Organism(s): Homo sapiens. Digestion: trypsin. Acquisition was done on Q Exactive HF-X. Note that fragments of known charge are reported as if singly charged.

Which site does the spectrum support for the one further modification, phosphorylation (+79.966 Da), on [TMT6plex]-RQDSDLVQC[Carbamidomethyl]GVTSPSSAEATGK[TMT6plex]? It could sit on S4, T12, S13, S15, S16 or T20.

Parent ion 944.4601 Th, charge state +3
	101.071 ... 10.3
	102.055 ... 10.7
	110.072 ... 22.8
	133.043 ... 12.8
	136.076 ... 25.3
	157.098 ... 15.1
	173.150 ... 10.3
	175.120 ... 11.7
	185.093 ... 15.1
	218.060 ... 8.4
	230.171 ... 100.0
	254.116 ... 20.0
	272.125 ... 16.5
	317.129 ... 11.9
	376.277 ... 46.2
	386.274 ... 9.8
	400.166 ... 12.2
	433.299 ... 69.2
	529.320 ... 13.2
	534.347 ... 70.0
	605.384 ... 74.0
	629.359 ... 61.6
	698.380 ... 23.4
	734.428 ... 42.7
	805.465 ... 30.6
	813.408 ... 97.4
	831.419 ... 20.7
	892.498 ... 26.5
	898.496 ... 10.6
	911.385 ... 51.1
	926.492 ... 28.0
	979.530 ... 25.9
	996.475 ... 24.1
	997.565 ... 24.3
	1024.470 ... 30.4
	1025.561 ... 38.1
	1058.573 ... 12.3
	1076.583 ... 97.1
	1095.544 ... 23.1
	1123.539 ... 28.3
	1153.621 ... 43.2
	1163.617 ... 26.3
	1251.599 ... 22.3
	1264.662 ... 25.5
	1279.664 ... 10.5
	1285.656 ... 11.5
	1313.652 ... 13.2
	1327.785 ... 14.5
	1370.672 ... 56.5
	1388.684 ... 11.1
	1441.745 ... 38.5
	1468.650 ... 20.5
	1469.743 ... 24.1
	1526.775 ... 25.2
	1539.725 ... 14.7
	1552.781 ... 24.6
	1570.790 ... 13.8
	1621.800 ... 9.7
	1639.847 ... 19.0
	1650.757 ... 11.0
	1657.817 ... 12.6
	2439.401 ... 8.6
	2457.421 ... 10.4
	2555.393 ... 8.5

Site = S4; peptide = [TMT6plex]-RQDS[Phospho]DLVQC[Carbamidomethyl]GVTSPSSAEATGK[TMT6plex]. It is S4, and not T12, that fits b5 at 911.385, b6 at 1024.470 and b7 at 1123.539. Take b5 at 911.385, b6 at 1024.470 and b7 at 1123.539: this evidence fits S4 and not S13. b5 at 911.385, b6 at 1024.470 and y9 at 1076.583: consistent with S4, not with S15.

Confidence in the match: near certain
Ions assigned: y1 = 376.277; y2 = 433.299; y3 = 534.347; y4 = 605.384; y5 = 734.428; y6 = 805.465; y7 = 892.498; y8 = 979.530; y9 = 1076.583; y10 = 1163.617; y11 = 1264.662; b1 = 386.274; b3 = 629.359; b5 = 911.385; b6 = 1024.470; b7 = 1123.539; b8 = 1251.599; b10 = 1468.650; y9-H2O = 1058.573; b4-H3PO4 = 698.380; b5-H3PO4 = 813.408; b6-H3PO4 = 926.492; b7-H3PO4 = 1025.561; b8-H3PO4 = 1153.621; b9-H3PO4 = 1313.652; b10-H3PO4 = 1370.672; b11-H3PO4 = 1469.743; b12-H3PO4 = 1570.790; b12-H2O = 1650.757; b13-H3PO4 = 1657.817; a6 = 996.475; a7 = 1095.544; int GV = 157.098; int SP = 185.093; int C[Carbamidomethyl]G = 218.060; int SPS-H2O = 254.116; int SPS = 272.125; int C[Carbamidomethyl]GV = 317.129; immonium Q = 101.071; immonium E = 102.055; immonium C(cam) = 133.043; intact tag = 230.171